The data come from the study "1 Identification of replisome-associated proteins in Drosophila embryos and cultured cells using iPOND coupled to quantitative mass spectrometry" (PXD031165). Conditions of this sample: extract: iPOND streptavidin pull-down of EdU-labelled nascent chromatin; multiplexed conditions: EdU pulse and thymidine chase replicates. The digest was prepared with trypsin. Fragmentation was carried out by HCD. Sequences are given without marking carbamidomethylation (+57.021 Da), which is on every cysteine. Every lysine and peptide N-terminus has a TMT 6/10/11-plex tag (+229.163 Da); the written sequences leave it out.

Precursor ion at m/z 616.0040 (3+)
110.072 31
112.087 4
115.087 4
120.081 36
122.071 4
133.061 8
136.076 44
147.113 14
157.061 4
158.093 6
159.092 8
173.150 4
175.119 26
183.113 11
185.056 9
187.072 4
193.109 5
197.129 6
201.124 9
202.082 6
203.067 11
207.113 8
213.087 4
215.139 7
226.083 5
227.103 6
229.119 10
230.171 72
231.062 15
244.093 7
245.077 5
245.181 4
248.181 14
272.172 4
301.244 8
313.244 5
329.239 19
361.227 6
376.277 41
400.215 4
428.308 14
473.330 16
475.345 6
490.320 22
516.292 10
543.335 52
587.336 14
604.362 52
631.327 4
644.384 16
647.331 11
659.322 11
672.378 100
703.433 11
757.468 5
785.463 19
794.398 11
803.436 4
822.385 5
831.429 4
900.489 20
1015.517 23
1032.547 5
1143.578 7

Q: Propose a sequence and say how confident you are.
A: VVDEIDDQVNNK (confidence 99%)

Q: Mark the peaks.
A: internal-ID-CO (201.124), internal-DD-CO (203.067), internal-ID (229.119), tag ion (230.171), internal-DD (231.062), internal-DQ (244.093), internal-DE (245.077), a1 (301.244), b1 (329.239), y1 (376.277), b2 (428.308), y2 (490.320), b3 (543.335), y3-NH3 (587.336), y3 (604.362), a4 (644.384), b4 (672.378), y4 (703.433), a5 (757.468), b5 (785.463), b6 (900.489), b7 (1015.517), b8 (1143.578)

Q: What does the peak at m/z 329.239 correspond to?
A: That's b1 at m/z 329.239, in other words the first residue (V), charge 1+.